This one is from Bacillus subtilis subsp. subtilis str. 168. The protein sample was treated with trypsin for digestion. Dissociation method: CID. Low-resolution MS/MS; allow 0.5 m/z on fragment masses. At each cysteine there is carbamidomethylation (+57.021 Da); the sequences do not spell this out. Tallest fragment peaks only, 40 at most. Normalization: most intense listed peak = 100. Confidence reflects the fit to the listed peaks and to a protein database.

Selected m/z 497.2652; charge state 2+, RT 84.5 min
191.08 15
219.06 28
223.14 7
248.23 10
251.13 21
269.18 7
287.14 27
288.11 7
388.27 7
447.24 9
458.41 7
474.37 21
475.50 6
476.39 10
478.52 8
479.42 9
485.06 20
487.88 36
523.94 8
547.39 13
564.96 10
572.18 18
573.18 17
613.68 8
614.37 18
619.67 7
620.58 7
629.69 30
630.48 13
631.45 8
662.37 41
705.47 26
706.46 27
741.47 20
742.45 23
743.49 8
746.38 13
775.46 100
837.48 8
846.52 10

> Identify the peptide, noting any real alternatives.
FALDALDTK
Chance of being right: 0.99
Also possible: none close

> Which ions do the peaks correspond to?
{"248.23": "y2", "476.39": "y4", "547.39": "y5", "662.37": "y6", "775.46": "y7", "388.27": "y7(2+)", "846.52": "y8", "219.06": "b2", "447.24": "b4", "746.38": "b7", "458.41": "y4-18", "191.08": "a2", "487.88": "prec-18(2+)"}

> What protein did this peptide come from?
GTP pyrophosphokinase YwaC (ywaC, P39583), residues 27 to 35.